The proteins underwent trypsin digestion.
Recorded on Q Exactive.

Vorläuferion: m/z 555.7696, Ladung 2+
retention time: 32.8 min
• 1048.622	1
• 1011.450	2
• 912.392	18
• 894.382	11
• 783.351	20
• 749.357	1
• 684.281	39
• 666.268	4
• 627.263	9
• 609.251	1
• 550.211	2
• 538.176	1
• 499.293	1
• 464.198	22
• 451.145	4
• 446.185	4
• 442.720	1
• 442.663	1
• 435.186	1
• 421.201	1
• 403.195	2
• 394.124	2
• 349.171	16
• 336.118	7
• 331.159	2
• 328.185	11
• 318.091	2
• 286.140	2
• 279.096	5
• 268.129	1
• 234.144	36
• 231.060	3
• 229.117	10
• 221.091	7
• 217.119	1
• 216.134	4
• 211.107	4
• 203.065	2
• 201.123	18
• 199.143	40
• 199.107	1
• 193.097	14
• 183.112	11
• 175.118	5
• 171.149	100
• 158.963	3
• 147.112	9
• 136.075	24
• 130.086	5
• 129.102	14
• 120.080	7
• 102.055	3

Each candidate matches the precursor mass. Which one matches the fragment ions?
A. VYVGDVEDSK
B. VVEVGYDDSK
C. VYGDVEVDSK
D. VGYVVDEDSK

The peptide is VVEVGYDDSK (B).

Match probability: 99%
Annotation:
147.112 → y1 +K
234.144 → y2 +S
349.171 → y3 +D
464.198 → y4 +D
627.263 → y5 +Y
684.281 → y6 +G
783.351 → y7 +V
912.392 → y8 +E
1011.450 → y9 +V
199.143 → b2 +VV
328.185 → b3 +E
129.102 → y1-H2O
130.086 → y1-NH3
216.134 → y2-H2O
217.119 → y2-NH3
331.159 → y3-H2O
446.185 → y4-H2O
609.251 → y5-H2O
666.268 → y6-H2O
894.382 → y8-H2O
171.149 → a2
193.097 → int. GY-CO
201.123 → int. VE-CO
203.065 → int. DS
211.107 → int. VE-H2O
221.091 → int. GY
229.117 → int. VE
231.060 → int. DD
268.129 → int. EVG-H2O
279.096 → int. YD
286.140 → int. EVG
318.091 → int. DDS
336.118 → int. GYD
394.124 → int. YDD
435.186 → int. VGYD
451.145 → int. GYDD
102.055 → imm(E)
136.075 → imm(Y)